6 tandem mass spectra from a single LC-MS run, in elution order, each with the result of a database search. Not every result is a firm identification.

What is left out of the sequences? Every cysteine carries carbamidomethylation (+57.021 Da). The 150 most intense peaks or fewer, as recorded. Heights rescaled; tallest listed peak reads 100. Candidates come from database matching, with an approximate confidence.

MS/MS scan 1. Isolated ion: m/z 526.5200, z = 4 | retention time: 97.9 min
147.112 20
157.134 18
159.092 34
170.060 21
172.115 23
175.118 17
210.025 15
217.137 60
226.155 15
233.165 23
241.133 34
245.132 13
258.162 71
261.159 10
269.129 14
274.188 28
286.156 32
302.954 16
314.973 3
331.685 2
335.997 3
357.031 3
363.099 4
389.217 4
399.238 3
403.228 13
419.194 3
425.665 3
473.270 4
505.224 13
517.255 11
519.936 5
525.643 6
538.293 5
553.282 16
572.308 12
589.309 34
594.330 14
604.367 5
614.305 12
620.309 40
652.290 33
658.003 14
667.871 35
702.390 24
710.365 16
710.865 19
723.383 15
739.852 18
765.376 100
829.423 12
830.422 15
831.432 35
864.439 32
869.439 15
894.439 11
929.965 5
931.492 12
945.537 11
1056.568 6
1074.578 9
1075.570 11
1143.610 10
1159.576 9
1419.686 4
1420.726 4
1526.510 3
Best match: MLAETHFESPKELWEVR as its M+1 isotope
Estimated probability: 99%
Monoisotopic mass: 2101.0303 Da; Source protein: Eukaryotic translation initiation factor 2A (eif-2A, Q19052); Observed mass: 2102.051 Da (M+1 peak)
Annotation: 175.118 y1 | 274.188 y2 | 403.228 y3 | 589.309 y4 | 702.390 y5 | 831.432 y6 | 1056.568 y8 | 1143.610 y9 | 572.308 y9(2+) | 710.365 y11(2+) | 829.423 y13(2+) | 553.282 y13(3+) | 245.132 b2 | 286.156 y4-H2O(2+) | 217.137 a2 | 159.092 imm W | 710.865 y11(2+) iso1

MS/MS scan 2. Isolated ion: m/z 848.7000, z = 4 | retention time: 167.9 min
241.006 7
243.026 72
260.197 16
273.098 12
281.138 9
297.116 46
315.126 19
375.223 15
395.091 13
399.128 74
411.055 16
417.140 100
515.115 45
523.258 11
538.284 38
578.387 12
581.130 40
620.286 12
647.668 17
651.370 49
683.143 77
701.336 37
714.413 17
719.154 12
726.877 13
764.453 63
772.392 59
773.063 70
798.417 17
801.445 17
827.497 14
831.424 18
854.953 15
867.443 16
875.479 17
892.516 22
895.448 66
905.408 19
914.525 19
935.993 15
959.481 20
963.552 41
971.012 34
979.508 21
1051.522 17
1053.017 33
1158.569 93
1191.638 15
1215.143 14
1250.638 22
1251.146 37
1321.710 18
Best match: KSTAGVGLISPPPHHDIYSIEDLAQLIYDLK as its M+1 isotope
Estimated probability: 90%
Monoisotopic mass: 3389.7871 Da; Source protein: glutamate synthase (NADH) (CELE_W07E11.1, K8F7V7); Observed mass: 3390.771 Da (M+1 peak)
Annotation: 260.197 y2 | 375.223 y3 | 538.284 y4 | 651.370 y5 | 764.453 y6 | 892.516 y7 | 963.552 y8 | 714.413 b8 | 827.497 b9 | 914.525 b10 | 935.993 b18(2+) | 979.508 b19(2+) | 772.392 b22(3+) | 875.479 y7-NH3

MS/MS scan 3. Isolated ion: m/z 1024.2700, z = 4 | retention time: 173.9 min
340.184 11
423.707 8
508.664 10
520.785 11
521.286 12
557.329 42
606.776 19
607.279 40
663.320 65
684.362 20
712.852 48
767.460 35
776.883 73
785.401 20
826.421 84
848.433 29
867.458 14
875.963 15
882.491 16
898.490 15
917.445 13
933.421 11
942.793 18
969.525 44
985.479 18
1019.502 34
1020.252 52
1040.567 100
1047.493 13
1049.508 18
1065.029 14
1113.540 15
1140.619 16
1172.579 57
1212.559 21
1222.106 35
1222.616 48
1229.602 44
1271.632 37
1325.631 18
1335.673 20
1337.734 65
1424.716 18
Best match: MMHTRPEESLLVQVVSQMEKETN[Deamidated]QQVAALTHQMIR
Estimated probability: 30%
Other contenders: MMHTRPEESLLVQVVSQMEKETNQQ[Deamidated]VAALTHQMIR (20%); MMHTRPEESLLVQVVSQMEKETNQ[Deamidated]QVAALTHQMIR (20%)
Observed mass: 4093.051 Da
Annotation for the leading candidate: 684.362 y5 | 785.401 y6 | 898.490 y7 | 969.525 y8 | 1040.567 y9 | 520.785 y9(2+) | 1065.029 y18(2+) | 1172.579 y20(2+) | 1222.106 y21(2+) | 1271.632 y22(2+) | 1335.673 y23(2+) | 1212.559 b10 | 606.776 b10(2+) | 1325.631 b11 | 663.320 b11(2+) | 1424.716 b12 | 712.852 b12(2+) | 776.883 b13(2+) | 826.421 b14(2+) | 875.963 b15(2+) | 1113.540 b19(2+) | 521.286 y9(2+) iso1 | 1222.616 y21(2+) iso1

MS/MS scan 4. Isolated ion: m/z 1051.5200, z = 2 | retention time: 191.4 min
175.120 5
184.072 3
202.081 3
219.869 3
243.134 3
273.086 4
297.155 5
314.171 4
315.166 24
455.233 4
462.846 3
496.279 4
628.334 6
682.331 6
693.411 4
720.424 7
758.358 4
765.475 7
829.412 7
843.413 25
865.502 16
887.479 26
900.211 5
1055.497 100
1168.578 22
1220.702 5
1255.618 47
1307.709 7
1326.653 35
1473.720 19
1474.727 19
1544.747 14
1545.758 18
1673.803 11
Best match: NSLLEAFASLPDYQFVMR as its M+1 isotope
Estimated probability: 99%
Monoisotopic mass: 2100.0350 Da; Source protein: UDP-glucuronosyltransferase (ugt-61, O16276); Observed mass: 2101.025 Da (M+1 peak)
Annotation: 175.120 y1 | 843.413 y6 | 1055.497 y8 | 1168.578 y9 | 1255.618 y10 | 1326.653 y11 | 1473.720 y12 | 1544.747 y13 | 1673.803 y14 | 202.081 b2 | 315.166 b3 | 628.334 b6 | 184.072 b2-H2O | 297.155 b3-H2O | 758.358 b7-NH3 | 829.412 b8-NH3 | 243.134 internal-LE | 314.171 internal-LEA | 1474.727 y12 iso1 | 1545.758 y13 iso1

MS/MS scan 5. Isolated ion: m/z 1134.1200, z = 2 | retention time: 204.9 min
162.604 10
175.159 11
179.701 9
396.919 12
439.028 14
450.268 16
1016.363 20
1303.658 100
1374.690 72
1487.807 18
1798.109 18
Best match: EPIGVVALIAPWNFPTAMIAR as its M+1 isotope
Estimated probability: 60%
Observed mass: 2266.225 Da (M+1 peak)
Annotation: 1303.658 y11 | 1374.690 y12 | 1487.807 y13

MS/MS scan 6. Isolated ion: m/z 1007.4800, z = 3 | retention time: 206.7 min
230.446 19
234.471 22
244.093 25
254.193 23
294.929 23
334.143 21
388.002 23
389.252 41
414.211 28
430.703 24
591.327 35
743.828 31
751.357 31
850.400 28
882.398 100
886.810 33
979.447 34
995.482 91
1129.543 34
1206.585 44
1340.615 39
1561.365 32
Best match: M[Oxidation]AFGVTGDSLVNNPLFESEIMCAMTLR as its M+1 isotope
Estimated probability: 50%
Observed mass: 3019.418 Da (M+1 peak)
Annotation: 389.252 y3 | 591.327 y5 | 751.357 y6 | 882.398 y7 | 995.482 y8

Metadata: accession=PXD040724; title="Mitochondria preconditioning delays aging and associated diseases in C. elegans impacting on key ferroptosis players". The sample under study is from Caenorhabditis elegans. The sample: material: whole worms; extract: tryptic digest of worm lysate. The proteins underwent trypsin digestion. Instrument of acquisition: Q Exactive.